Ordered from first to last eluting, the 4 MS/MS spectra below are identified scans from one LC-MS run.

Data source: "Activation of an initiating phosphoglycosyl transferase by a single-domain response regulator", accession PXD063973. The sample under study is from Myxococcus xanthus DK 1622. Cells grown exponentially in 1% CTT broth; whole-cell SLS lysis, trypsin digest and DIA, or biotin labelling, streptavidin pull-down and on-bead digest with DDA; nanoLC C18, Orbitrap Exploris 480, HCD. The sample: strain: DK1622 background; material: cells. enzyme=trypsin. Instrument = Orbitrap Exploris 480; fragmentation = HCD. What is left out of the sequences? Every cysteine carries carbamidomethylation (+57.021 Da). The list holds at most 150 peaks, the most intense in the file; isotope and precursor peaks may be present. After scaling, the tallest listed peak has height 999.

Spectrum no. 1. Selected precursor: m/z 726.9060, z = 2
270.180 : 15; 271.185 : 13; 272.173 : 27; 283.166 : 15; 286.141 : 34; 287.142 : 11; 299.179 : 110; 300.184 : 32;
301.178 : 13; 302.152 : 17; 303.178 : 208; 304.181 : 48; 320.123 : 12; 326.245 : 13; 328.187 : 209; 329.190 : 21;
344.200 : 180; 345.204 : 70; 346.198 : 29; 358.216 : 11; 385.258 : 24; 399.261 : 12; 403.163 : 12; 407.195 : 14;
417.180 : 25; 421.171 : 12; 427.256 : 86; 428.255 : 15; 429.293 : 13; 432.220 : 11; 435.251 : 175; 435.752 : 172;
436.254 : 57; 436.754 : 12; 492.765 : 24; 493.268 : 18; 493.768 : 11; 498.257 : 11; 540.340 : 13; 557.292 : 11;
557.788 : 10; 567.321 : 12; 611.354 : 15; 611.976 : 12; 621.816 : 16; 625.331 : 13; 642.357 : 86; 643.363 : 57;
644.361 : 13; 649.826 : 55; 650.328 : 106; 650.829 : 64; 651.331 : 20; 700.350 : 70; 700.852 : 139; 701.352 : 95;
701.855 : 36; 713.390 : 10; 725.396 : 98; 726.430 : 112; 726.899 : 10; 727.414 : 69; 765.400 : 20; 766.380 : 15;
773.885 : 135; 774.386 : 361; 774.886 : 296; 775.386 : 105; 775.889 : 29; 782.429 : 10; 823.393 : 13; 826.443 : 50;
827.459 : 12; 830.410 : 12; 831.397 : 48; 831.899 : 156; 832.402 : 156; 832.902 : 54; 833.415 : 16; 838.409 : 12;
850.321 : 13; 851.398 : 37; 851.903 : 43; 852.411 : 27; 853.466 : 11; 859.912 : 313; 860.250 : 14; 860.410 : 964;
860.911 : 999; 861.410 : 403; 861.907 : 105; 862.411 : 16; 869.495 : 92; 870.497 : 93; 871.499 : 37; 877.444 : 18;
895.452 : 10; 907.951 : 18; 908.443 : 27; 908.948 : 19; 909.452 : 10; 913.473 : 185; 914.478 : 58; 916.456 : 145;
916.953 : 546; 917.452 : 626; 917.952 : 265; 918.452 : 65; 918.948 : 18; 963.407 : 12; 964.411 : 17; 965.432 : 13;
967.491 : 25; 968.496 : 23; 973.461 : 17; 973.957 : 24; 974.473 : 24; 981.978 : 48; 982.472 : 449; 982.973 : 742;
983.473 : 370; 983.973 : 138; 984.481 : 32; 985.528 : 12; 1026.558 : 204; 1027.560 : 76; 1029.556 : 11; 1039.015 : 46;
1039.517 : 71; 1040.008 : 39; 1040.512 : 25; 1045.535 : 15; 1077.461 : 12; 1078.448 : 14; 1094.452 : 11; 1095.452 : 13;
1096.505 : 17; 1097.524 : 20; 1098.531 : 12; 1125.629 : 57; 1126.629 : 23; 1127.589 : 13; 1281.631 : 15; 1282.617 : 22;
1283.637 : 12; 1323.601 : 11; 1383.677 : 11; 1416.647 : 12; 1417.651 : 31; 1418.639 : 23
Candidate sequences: {"DVLVISTPQDLPR": 0.90}
Chemical formula: C64H109N17O21; Backbone bonds with an ion: 6 of 12; From protein: Glucose-1-phosphate thymidylyltransferase (rfbA, Q1D3J4); Protein positions: 50-62
Fragment annotation:
* 272.173 = y2
* 385.258 = y3
* 826.443 = y7
* 913.473 = y8
* 1026.558 = y9
* 1125.629 = y10
* 328.187 = b3
* 427.256 = b4
* 540.340 = b5
* 399.261 = a4
* 329.190 = b3 isotope
* 428.255 = b4 isotope
* 914.478 = y8 isotope
* 1027.560 = y9 isotope
* 1126.629 = y10 isotope
Probably co-isolated: VLMLGDFTGQEDARPLEQR/3 at m/z 725.70, with y2 303.178, b3 344.200, y3 432.220, y5 642.357, y7 869.495

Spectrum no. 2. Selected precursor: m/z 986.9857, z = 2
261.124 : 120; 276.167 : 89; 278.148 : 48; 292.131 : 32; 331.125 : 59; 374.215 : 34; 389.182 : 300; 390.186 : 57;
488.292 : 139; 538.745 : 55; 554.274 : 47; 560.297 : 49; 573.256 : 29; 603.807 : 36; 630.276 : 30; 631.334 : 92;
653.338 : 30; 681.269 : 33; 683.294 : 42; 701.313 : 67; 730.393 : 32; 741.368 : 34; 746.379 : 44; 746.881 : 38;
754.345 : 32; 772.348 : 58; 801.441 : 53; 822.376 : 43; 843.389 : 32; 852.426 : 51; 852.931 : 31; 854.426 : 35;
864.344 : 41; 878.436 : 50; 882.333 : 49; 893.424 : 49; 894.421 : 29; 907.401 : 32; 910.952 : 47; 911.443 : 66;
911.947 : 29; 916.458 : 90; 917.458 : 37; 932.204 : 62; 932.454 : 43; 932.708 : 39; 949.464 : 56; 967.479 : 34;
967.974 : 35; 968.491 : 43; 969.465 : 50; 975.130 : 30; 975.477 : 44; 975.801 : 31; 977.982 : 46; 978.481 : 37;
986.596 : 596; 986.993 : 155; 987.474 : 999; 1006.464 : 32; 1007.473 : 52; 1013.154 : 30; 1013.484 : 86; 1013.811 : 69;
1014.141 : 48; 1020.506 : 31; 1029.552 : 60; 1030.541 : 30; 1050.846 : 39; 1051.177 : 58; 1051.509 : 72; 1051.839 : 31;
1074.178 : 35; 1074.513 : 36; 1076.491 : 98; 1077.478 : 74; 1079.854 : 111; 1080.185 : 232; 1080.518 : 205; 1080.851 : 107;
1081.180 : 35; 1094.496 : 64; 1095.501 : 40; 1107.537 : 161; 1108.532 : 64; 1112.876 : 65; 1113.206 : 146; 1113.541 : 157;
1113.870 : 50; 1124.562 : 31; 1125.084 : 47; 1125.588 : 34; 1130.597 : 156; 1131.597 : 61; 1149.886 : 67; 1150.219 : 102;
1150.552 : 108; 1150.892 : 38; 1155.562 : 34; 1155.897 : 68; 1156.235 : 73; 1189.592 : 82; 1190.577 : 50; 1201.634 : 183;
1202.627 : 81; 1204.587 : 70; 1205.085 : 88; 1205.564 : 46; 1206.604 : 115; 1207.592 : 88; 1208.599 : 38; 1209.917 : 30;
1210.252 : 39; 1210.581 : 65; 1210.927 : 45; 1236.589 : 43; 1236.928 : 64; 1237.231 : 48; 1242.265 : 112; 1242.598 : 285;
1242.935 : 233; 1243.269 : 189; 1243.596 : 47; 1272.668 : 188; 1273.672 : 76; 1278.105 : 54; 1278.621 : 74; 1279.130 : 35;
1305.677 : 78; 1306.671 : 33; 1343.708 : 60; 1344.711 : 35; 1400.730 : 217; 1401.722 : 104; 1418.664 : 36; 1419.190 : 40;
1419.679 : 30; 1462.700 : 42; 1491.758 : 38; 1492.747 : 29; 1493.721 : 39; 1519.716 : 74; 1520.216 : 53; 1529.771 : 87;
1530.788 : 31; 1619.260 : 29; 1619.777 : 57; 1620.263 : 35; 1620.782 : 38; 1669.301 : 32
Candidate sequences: {"ASGDLEGAAATLDAVAWQAR": 0.99}
Chemical formula: C84H133N25O30; Backbone bonds with an ion: 14 of 19; From protein: Sulfatase-modifying factor enzyme-like domain-containing protein (MXAN_3455, Q1D6S1); Protein positions: 16-35
Fragment annotation:
* 374.215 = y3
* 560.297 = y4
* 631.334 = y5
* 730.393 = y6
* 801.441 = y7
* 916.458 = y8
* 1029.552 = y9
* 1130.597 = y10
* 1201.634 = y11
* 1272.668 = y12
* 1343.708 = y13
* 1400.730 = y14
* 1529.771 = y15
* 331.125 = b4
* 573.256 = b6
* 630.276 = b7
* 701.313 = b8
* 772.348 = b9
* 843.389 = b10
* 683.294 = b8-H2O
* 754.345 = b9-H2O
* 977.982 = precursor-H2O++
* 986.993 = precursor++
* 917.458 = y8 isotope
* 978.481 = precursor-H2O++ isotope
* 1131.597 = y10 isotope
* 1202.627 = y11 isotope
* 1273.672 = y12 isotope
* 1344.711 = y13 isotope
* 1401.722 = y14 isotope

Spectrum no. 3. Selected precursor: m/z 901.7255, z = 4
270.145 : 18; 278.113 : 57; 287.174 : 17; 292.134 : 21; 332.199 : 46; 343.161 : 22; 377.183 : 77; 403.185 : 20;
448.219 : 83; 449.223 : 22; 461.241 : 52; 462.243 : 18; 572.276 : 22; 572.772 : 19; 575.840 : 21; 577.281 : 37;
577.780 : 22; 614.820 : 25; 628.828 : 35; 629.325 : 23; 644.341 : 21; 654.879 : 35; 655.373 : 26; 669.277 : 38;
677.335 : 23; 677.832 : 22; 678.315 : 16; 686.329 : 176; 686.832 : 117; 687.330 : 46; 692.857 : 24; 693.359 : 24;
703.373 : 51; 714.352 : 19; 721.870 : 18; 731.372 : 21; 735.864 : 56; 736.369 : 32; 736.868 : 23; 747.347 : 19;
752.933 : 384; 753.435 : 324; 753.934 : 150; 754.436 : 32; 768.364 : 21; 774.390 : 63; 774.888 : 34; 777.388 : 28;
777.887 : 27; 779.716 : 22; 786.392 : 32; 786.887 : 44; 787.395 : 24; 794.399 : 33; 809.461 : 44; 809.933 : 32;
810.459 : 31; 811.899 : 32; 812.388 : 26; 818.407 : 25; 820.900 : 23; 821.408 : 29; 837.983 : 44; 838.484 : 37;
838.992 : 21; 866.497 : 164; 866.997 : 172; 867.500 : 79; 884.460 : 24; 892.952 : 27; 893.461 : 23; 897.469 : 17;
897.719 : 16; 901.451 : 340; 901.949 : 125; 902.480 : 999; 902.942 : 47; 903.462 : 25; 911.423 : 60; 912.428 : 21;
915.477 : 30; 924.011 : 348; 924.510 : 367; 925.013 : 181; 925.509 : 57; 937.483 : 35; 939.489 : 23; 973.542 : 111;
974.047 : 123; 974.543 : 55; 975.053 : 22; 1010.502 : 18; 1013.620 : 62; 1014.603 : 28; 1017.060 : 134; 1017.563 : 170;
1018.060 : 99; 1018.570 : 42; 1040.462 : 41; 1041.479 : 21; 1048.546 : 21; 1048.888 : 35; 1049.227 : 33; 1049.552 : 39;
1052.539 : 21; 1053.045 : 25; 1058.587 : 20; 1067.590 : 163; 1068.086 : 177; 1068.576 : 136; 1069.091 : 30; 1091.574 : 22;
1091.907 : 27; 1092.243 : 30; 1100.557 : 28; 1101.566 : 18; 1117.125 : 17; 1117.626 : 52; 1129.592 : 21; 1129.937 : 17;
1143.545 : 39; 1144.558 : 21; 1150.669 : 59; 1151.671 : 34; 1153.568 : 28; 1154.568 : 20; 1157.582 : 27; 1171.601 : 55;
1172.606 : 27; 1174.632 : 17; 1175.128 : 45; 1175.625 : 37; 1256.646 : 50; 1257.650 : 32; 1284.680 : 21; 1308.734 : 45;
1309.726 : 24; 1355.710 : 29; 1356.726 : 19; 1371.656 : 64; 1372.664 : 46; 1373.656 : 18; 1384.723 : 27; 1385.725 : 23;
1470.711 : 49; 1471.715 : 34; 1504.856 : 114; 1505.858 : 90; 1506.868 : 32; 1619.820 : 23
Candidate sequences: {"FALEGGKPDGGNLDVTSVDGGIPVSAHGSGALLLNLR": 0.99}
Chemical formula: C157H255N45O52; Backbone bonds with an ion: 17 of 36; From protein: Uncharacterized protein (MXAN_0816, Q1DE44); Protein positions: 242-278
Fragment annotation:
* 1013.620 = y10
* 1150.669 = y11
* 575.840 = y11++
* 1308.734 = y13
* 654.879 = y13++
* 1504.856 = y15
* 752.933 = y15++
* 809.461 = y16++
* 837.983 = y17++
* 866.497 = y18++
* 924.011 = y19++
* 973.542 = y20++
* 1017.060 = y21++
* 1067.590 = y22++
* 1117.125 = y23++
* 1174.632 = y24++
* 1048.546 = y33+++
* 1091.574 = y34+++
* 332.199 = b3
* 461.241 = b4
* 703.373 = b7
* 1143.545 = b12
* 572.276 = b12++
* 1256.646 = b13
* 628.828 = b13++
* 1371.656 = b14
* 686.329 = b14++
* 1470.711 = b15
* 735.864 = b15++
* 786.392 = b16++
* 1058.587 = y22-H2O++
* 677.335 = b14-H2O++
* 777.388 = b16-H2O++
* 820.900 = b17-H2O++
* 821.408 = b17-NH3++
* 897.469 = precursor-NH3++++
* 343.161 = int. NLD
* 403.185 = int. DVTS
* 462.243 = b4 isotope
* 572.772 = b12++ isotope
* 629.325 = b13++ isotope
* 677.832 = b14-H2O++ isotope
* 686.832 = b14++ isotope
* 687.330 = b14++ 2nd isotope
* 736.369 = b15++ isotope
* 736.868 = b15++ 2nd isotope
* 753.435 = y15++ isotope
* 753.934 = y15++ 2nd isotope
* 754.436 = y15++ 3rd isotope
* 777.887 = b16-H2O++ isotope
* 786.887 = b16++ isotope
* 787.395 = b16++ 2nd isotope
* 838.484 = y17++ isotope
* 838.992 = y17++ 2nd isotope
* 866.997 = y18++ isotope
* 867.500 = y18++ 2nd isotope
* 897.719 = precursor-NH3++++ isotope
* 924.510 = y19++ isotope
* 925.013 = y19++ 2nd isotope
* 925.509 = y19++ 3rd isotope
* 974.047 = y20++ isotope
* 974.543 = y20++ 2nd isotope
* 975.053 = y20++ 3rd isotope
* 1017.563 = y21++ isotope
* 1018.060 = y21++ 2nd isotope
* 1018.570 = y21++ 3rd isotope
* 1048.888 = y33+++ isotope
* 1049.227 = y33+++ 2nd isotope
* 1049.552 = y33+++ 3rd isotope
* 1068.086 = y22++ isotope
* 1091.907 = y34+++ isotope
* 1092.243 = y34+++ 2nd isotope
* 1144.558 = b12 isotope
* 1151.671 = y11 isotope
* 1175.128 = y24++ isotope
* 1175.625 = y24++ 2nd isotope
* 1257.650 = b13 isotope
* 1309.726 = y13 isotope
* 1372.664 = b14 isotope
* 1373.656 = b14 2nd isotope
* 1471.715 = b15 isotope
* 1505.858 = y15 isotope
* 1506.868 = y15 2nd isotope

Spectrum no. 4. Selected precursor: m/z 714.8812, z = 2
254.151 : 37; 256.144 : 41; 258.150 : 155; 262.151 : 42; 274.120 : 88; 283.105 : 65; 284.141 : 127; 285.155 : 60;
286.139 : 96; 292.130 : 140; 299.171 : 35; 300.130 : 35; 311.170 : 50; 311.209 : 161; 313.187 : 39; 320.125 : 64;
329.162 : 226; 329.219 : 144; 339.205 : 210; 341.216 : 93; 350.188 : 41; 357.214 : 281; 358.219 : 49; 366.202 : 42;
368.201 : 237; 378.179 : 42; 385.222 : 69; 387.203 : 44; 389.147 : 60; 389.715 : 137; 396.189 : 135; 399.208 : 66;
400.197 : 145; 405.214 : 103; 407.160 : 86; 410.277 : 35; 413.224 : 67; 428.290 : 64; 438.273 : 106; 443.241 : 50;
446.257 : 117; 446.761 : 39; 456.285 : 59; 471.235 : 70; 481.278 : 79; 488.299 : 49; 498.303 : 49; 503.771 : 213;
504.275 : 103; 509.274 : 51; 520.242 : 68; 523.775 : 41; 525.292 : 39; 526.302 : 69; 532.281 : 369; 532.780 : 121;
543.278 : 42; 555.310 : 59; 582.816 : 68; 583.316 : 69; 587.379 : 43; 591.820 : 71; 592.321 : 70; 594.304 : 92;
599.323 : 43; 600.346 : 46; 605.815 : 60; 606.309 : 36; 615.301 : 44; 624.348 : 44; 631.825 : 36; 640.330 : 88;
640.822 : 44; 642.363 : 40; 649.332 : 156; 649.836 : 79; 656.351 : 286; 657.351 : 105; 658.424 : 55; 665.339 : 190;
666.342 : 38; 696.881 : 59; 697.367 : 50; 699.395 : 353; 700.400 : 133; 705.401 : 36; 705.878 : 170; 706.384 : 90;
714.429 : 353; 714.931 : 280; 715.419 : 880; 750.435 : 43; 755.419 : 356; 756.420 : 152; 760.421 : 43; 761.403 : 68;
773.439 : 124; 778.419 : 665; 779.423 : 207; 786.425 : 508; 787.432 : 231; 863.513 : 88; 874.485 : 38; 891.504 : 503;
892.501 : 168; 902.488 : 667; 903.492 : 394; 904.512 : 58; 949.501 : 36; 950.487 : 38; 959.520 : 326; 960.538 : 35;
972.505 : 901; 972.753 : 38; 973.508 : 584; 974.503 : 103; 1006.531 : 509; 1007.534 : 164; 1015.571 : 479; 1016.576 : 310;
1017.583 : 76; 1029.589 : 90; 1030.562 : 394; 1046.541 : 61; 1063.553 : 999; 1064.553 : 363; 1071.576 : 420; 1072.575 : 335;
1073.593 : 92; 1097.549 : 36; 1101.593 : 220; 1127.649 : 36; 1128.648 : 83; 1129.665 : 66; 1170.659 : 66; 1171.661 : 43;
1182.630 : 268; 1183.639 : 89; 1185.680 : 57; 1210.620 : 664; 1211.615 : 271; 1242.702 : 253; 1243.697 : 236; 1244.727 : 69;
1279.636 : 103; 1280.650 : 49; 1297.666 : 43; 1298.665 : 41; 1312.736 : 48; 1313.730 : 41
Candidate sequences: {"NPRPEALLDGFSL": 0.99}
Chemical formula: C64H101N17O20; Backbone bonds with an ion: 9 of 12; From protein: Glutamate--cysteine ligase (MXAN_5806, Q1D080); Protein positions: 433-445
Fragment annotation:
* 366.202 = y3
* 368.201 = b3
* 594.304 = b5
* 665.339 = b6
* 778.419 = b7
* 389.715 = b7++
* 891.504 = b8
* 446.257 = b8++
* 1006.531 = b9
* 503.771 = b9++
* 1063.553 = b10
* 532.281 = b10++
* 1210.620 = b11
* 605.815 = b11++
* 1297.666 = b12
* 649.332 = b12++
* 405.214 = y4-H2O
* 520.242 = y5-H2O
* 760.421 = b7-H2O
* 761.403 = b7-NH3
* 874.485 = b8-NH3
* 1046.541 = b10-NH3
* 523.775 = b10-NH3++
* 1279.636 = b12-H2O
* 640.330 = b12-H2O++
* 640.822 = b12-NH3++
* 863.513 = a8
* 1182.630 = a11
* 705.878 = precursor-H2O++
* 274.120 = int. GFS-H2O
* 286.139 = int. LDG
* 292.130 = int. GFS
* 320.125 = int. DGF
* 407.160 = int. DGFS
* 446.761 = b8++ isotope
* 504.275 = b9++ isotope
* 532.780 = b10++ isotope
* 649.836 = b12++ isotope
* 666.342 = b6 isotope
* 706.384 = precursor-H2O++ isotope
* 779.423 = b7 isotope
* 892.501 = b8 isotope
* 1007.534 = b9 isotope
* 1064.553 = b10 isotope
* 1183.639 = a11 isotope
* 1211.615 = b11 isotope
* 1280.650 = b12-H2O isotope
* 1298.665 = b12 isotope